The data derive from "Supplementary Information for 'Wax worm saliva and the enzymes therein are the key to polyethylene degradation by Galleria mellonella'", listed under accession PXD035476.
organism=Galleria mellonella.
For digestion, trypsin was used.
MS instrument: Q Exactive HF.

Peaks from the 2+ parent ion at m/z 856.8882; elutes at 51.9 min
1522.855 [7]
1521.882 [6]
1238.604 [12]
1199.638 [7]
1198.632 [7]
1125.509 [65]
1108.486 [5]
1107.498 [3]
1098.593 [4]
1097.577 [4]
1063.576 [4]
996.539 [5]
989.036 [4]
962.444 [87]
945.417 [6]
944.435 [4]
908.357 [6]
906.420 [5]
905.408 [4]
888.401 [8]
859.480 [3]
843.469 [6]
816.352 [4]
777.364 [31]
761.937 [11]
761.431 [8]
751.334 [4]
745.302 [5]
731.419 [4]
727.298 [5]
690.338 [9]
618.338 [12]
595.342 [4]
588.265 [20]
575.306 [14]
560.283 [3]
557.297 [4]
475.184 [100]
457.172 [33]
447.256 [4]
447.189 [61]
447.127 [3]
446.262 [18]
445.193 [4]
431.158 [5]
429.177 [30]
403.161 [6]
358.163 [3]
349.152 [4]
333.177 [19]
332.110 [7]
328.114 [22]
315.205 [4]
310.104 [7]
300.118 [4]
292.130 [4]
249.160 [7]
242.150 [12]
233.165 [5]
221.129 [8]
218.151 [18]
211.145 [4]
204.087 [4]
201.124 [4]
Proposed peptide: [Gln->pyro-Glu]-QDTFLYGQSDELDAK (very high, 99%)
Formula: C75H109N17O29; Monoisotopic mass: 1711.7577 Da; Bonds covered: 10 of 14; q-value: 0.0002
Peak assignments:
1522.855 [7] = unknown
1521.882 [6] = unknown
1238.604 [12] = y11
1199.638 [7] = unknown
1198.632 [7] = unknown
1125.509 [65] = y10
1108.486 [5] = y10-NH3
1107.498 [3] = y10-H2O
1098.593 [4] = unknown
1097.577 [4] = unknown
1063.576 [4] = unknown
996.539 [5] = unknown
989.036 [4] = unknown
962.444 [87] = y9
945.417 [6] = y9-NH3
944.435 [4] = y9-H2O
908.357 [6] = unknown
906.420 [5] = unknown
905.408 [4] = unknown
888.401 [8] = y8-NH3
859.480 [3] = unknown
843.469 [6] = unknown
816.352 [4] = unknown
777.364 [31] = y7
761.937 [11] = unknown
761.431 [8] = unknown
751.334 [4] = b6
745.302 [5] = unknown
731.419 [4] = unknown
727.298 [5] = unknown
690.338 [9] = y6
618.338 [12] = unknown
595.342 [4] = unknown
588.265 [20] = b5
575.306 [14] = y5
560.283 [3] = unknown
557.297 [4] = y5-H2O
475.184 [100] = b4
457.172 [33] = b4-H2O
447.256 [4] = unknown
447.189 [61] = a4
447.127 [3] = unknown
446.262 [18] = y4
445.193 [4] = internal SDEL
431.158 [5] = unknown
429.177 [30] = unknown
403.161 [6] = unknown
358.163 [3] = internal DEL
349.152 [4] = internal YGQ
333.177 [19] = y3
332.110 [7] = internal SDE
328.114 [22] = b3
315.205 [4] = unknown
310.104 [7] = b3-H2O
300.118 [4] = a3
292.130 [4] = unknown
249.160 [7] = unknown
242.150 [12] = unknown
233.165 [5] = unknown
221.129 [8] = unknown
218.151 [18] = y2
211.145 [4] = unknown
204.087 [4] = unknown
201.124 [4] = y2-NH3